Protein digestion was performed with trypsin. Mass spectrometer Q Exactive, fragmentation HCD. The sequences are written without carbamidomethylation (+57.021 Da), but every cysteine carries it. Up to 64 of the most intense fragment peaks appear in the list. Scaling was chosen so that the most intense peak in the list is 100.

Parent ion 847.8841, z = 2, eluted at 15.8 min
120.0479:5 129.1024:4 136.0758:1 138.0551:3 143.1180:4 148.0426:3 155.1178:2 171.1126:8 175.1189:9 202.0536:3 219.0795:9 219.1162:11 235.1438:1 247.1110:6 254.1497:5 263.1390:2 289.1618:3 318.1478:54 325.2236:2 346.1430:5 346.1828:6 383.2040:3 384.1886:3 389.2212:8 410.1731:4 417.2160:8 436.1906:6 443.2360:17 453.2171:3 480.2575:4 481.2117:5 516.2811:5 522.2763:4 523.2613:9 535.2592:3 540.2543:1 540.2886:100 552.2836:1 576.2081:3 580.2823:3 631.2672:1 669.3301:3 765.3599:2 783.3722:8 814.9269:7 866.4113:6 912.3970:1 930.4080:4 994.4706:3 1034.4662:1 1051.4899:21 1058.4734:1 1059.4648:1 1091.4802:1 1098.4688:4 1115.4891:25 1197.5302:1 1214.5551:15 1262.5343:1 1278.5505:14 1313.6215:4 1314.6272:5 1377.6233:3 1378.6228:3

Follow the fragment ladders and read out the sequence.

The precursor is at m/z 847.8841, its charge is 2+, and its neutral mass is 1693.754 Da.

Take water plus a proton (19.018) as the start and read the y series from the C-terminus:
y1 175.1189: +156.1011 = R
y2 289.1618: +114.0429 = N
y3 346.1828: +57.0210 = G
y4 443.2360: +97.0532 = P
y5 540.2886: +97.0526 = P
y6 669.3301: +129.0415 = E
y7 783.3722: +114.0421 = N
y8 930.4080: +147.0358 = M(+15.99)
y9 1058.4734: +128.0654 = Q
y10 1115.4891: +57.0157 = G
y11 1278.5505: +163.0614 = Y
y12 1377.6233: +99.0728 = V
Last y -> MH+ (whole peptide): 317.14 = a gap (could be M + W, in either order)

b series read N-terminus first; origin at a proton (1.007):
b2 171.1126: +170.1053 = a gap (could be A + V, or G + L/I, in either order)
b3 318.1478: +147.0352 = M(+15.99)
b4 417.2160: +99.0682 = V
b5 580.2823: +163.0663 = Y
b7 765.3599: +185.0776 = a gap (could be A + N, or G + Q, in either order)
b8 912.3970: +147.0371 = M(+15.99)

The steps fix {170.1053}M(+15.99)VYGQM(+15.99)NEPPGNR, where a mass stands for residues that they leave open.

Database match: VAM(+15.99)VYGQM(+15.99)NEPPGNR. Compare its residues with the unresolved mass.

VA accounts for the 170.1053 gap (calc. 170.106).
Whole peptide: calculated 1693.755 Da, measured 1693.754.

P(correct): 0.99
Ion assignments:
540.2886	y5
318.1478	b3
1115.4891	y10
1051.4899	y10-CH4SO
443.2360	y4
1214.5551	y11-CH4SO
1278.5505	y11
219.1162	internal M(+15.99)V-CO
175.1189	y1
219.0795	internal AM(+15.99)
523.2613	y5-NH3
171.1126	b2
783.3722	y7
389.2212	a4
417.2160	b4
247.1110	internal M(+15.99)V
346.1828	y3
866.4113	y8-CH4SO
481.2117	internal AM(+15.99)VY
254.1497	b3-CH4SO
516.2811	b5-CH4SO
1314.6272	y12-CH4SO 13C
930.4080	y8
410.1731	internal M(+15.99)VY
143.1180	a2
1313.6215	y12-CH4SO
1098.4688	y10-NH3
669.3301	y6
994.4706	y9-CH4SO
289.1618	y2
1378.6228	y12 13C
1377.6233	y12
580.2823	b5
263.1390	internal VY
765.3599	b7
1058.4734	y9
912.3970	b8
1091.4802	b10-CH4SO
552.2836	a5
235.1438	internal VY-CO
631.2672	y11-NH3++
136.0758	immonium Y